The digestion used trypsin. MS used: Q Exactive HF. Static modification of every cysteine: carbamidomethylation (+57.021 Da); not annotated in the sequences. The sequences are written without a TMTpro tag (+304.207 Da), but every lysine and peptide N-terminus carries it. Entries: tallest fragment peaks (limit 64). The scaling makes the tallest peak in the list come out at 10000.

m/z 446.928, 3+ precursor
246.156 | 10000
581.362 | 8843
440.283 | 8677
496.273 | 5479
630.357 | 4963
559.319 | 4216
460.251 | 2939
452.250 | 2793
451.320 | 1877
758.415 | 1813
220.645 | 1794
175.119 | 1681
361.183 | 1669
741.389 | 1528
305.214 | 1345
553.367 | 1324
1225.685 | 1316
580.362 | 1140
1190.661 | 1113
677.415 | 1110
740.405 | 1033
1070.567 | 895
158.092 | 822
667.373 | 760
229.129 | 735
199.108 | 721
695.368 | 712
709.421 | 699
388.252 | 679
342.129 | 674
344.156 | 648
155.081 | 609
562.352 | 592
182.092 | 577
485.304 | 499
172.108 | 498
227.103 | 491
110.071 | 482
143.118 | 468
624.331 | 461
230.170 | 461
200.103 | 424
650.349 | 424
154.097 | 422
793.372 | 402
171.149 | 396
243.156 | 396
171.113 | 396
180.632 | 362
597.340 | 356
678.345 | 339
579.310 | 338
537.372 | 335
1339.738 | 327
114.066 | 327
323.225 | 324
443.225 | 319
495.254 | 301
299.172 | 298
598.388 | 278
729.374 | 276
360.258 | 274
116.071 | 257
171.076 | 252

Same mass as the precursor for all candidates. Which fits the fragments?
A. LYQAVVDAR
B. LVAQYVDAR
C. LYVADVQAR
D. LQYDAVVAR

LYQAVVDAR (A). Matched b and y ions: 9 for A, 4 for B, 4 for C and 4 for D.

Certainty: 0.99
What each peak is:
175.119	y1
246.156	y2
361.183	y3
460.251	y4
559.319	y5
630.357	y6
758.415	y7
581.362	b2
709.421	b3
158.092	y1-NH3
229.129	y2-NH3
344.156	y3-NH3
443.225	y4-NH3
740.405	y7-H2O
741.389	y7-NH3
553.367	a2
143.118	internal AV-CO
171.113	internal AV
172.108	internal QA-CO
200.103	internal QA
299.172	internal QAV
305.214	tag ion